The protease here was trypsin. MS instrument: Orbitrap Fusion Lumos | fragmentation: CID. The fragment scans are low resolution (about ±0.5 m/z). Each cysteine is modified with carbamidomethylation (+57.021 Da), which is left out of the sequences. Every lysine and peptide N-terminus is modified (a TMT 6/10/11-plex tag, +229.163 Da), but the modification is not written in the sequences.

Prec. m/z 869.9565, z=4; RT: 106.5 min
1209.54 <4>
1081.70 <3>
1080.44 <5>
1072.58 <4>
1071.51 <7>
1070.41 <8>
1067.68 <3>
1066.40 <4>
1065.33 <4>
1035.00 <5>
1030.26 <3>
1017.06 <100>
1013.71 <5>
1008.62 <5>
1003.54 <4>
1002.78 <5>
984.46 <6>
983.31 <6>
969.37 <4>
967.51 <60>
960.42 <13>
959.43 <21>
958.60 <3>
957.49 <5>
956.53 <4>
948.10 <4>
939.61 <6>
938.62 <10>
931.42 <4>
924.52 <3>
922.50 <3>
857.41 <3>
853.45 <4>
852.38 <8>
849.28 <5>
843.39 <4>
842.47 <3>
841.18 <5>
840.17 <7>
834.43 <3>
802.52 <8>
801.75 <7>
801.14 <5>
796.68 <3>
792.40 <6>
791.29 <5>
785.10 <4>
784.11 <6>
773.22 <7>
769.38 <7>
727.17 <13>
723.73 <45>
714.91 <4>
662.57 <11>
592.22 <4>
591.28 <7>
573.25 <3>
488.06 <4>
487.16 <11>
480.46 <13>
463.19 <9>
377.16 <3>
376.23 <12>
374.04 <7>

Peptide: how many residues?
It contains 27 residues.

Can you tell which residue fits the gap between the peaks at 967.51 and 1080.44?
A residue mass of 113.08, that of leucine or isoleucine (L/I), matches the observed gap of 112.93.

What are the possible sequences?
DNNPVVVLENELM[Oxidation]YGVPFELPAEAQSK
Certainty: 0.99

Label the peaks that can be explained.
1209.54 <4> [b9]
1081.70 <3> [?]
1080.44 <5> [b8]
1072.58 <4> [?]
1071.51 <7> [?]
1070.41 <8> [?]
1067.68 <3> [?]
1066.40 <4> [?]
1065.33 <4> [?]
1035.00 <5> [?]
1030.26 <3> [?]
1017.06 <100> [?]
1013.71 <5> [?]
1008.62 <5> [?]
1003.54 <4> [?]
1002.78 <5> [?]
984.46 <6> [?]
983.31 <6> [?]
969.37 <4> [?]
967.51 <60> [b7]
960.42 <13> [y7 isotope]
959.43 <21> [y7]
958.60 <3> [?]
957.49 <5> [?]
956.53 <4> [y15^2]
948.10 <4> [?]
939.61 <6> [?]
938.62 <10> [b14^2]
931.42 <4> [?]
924.52 <3> [?]
922.50 <3> [?]
857.41 <3> [?]
853.45 <4> [?]
852.38 <8> [?]
849.28 <5> [?]
843.39 <4> [?]
842.47 <3> [?]
841.18 <5> [?]
840.17 <7> [?]
834.43 <3> [?]
802.52 <8> [?]
801.75 <7> [?]
801.14 <5> [?]
796.68 <3> [?]
792.40 <6> [?]
791.29 <5> [y5]
785.10 <4> [?]
784.11 <6> [?]
773.22 <7> [?]
769.38 <7> [b5]
727.17 <13> [b11^2]
723.73 <45> [y11^2]
714.91 <4> [?]
662.57 <11> [y4 or b10^2]
592.22 <4> [?]
591.28 <7> [y3]
573.25 <3> [?]
488.06 <4> [?]
487.16 <11> [?]
480.46 <13> [y7^2]
463.19 <9> [y2]
377.16 <3> [y1 isotope]
376.23 <12> [y1]
374.04 <7> [?]

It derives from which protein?
Pyruvate dehydrogenase E1 component subunit beta (PDHB, A0A8D1B2N4), residues 194 to 220.